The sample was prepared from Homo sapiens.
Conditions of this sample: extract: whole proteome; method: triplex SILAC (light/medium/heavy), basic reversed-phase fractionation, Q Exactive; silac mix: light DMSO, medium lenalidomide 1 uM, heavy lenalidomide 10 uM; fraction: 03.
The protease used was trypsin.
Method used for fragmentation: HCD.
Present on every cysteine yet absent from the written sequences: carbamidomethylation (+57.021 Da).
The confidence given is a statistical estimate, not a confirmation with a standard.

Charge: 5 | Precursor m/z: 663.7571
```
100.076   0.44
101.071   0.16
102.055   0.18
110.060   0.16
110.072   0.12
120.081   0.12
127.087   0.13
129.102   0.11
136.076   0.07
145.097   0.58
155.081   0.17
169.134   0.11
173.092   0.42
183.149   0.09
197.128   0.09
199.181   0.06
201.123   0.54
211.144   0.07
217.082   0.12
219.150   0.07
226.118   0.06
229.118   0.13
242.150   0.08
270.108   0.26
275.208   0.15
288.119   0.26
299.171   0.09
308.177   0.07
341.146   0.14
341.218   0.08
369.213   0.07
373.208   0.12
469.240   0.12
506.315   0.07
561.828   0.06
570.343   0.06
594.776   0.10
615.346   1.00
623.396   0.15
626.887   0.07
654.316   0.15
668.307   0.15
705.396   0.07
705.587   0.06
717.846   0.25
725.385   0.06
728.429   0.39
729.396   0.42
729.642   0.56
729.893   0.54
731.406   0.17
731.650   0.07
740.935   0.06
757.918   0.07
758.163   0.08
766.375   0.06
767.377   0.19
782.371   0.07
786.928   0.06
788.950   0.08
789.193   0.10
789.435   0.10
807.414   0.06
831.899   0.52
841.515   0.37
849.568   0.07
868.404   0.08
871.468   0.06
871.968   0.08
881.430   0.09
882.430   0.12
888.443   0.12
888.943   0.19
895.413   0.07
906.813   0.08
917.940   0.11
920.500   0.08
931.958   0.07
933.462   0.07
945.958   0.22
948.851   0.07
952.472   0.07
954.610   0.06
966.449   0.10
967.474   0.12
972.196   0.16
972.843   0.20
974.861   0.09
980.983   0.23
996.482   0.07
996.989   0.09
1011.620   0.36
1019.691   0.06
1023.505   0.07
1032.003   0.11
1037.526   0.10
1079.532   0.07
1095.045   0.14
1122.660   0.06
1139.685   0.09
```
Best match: ATDIPVSHCLLHEDFVVELQGLLLPQDKK
Estimated confidence: almost certain, 99%
Chemical formula: C149H240N38O45S
Calculated mass: 3313.7380 Da
Explained intensity: 42%
Bond coverage: 15 of 28
Taxon: Homo sapiens
Order not shown by the fragments: A1-T2, P5-V6, S7-F15, P25-D27
Peak labels: imm Q 101.071, imm E 102.055, imm H 110.072, imm F 120.081, y1-H2O 129.102, a2 145.097, b2-H2O 155.081, b2 173.092, b3-H2O 270.108, y2 275.208, b3 288.119, y5-H2O(2+) 299.171, y5(2+) 308.177, PQD internal 341.146, y3-NH3 373.208, PQDK internal 469.240, y9(2+) 506.315, y10-NH3(2+) 561.828, y10(2+) 570.343, y5 615.346, y11(2+) 626.887, y6 728.429, y13(2+) 740.935, y7 841.515, b15(2+) 868.404, y23(3+) 906.813, b16(2+) 917.940, y8 954.610, b17(2+) 967.474, y25(3+) 972.196, y9 1011.620, b18(2+) 1032.003, b19-H2O(2+) 1079.532, y10-NH3 1122.660, y10 1139.685